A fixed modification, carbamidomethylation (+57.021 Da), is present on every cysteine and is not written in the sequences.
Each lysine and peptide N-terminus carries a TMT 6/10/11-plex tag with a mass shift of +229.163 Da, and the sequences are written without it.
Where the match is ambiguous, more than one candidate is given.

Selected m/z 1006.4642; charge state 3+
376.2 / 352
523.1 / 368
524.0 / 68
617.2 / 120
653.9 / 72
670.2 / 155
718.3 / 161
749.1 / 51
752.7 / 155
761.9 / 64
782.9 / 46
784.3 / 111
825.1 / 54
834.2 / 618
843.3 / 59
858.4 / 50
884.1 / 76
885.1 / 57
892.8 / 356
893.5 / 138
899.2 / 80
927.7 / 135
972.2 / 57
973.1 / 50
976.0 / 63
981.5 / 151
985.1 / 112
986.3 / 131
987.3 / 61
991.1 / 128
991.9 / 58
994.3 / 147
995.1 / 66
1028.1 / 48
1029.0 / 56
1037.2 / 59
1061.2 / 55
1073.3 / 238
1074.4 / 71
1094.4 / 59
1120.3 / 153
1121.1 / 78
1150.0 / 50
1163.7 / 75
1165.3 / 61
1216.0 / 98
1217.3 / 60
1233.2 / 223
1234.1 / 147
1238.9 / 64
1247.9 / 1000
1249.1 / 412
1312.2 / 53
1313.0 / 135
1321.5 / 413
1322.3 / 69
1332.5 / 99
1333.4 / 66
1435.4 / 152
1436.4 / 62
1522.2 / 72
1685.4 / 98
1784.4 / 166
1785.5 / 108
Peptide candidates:
- IGSM(ox)DELEEGESYVCSSDNFFK | 0.99
Chemical formula: C124[13C]8H199N27[15N]2O47S2
Explained intensity: 72%
Backbone bonds with an ion: 14 of 21
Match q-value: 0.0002
Species: Mus musculus
Residues whose order the peaks leave open: I1-D5, E6-L7, E9-E11
Annotated peaks: b20++ at 1247.9, b13-H2O++ at 834.2, b21++ at 1321.5, y2+ at 523.1, b14++ at 892.8, y1+ at 376.2, y7+ at 1073.3, y8+ at 1233.2, b14+ at 1784.4, b11++ at 718.3, y3+ at 670.2, b12-H2O++ at 752.7, b8+ at 1120.3, b11+ at 1435.4, y8+ isotope at 1234.1, b21-NH3++ or b21-H2O++ at 1313.0, y6+ at 986.3, b7+ at 991.1, y8++ at 617.2, y4+ at 784.3, b14+ isotope at 1785.5, y9+ at 1332.5, b13+ at 1685.4, y5+ at 899.2, b8+ isotope at 1121.1, y7+ isotope at 1074.4, y2+ isotope at 524.0, y9+ isotope at 1333.4, b20-H2O++ at 1238.9, b12++ at 761.9, b11+ isotope at 1436.4, y6+ isotope at 987.3, b19-H2O++ at 1165.3, b13++ at 843.3, y16-H2O++ at 1061.2, b5+ at 749.1

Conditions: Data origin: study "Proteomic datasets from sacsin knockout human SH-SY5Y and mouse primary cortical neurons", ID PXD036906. The sample is from Mus musculus. Protease: trypsin. Tandem mass spectra were obtained by CID. The fragment scans are low resolution (about ±0.5 m/z).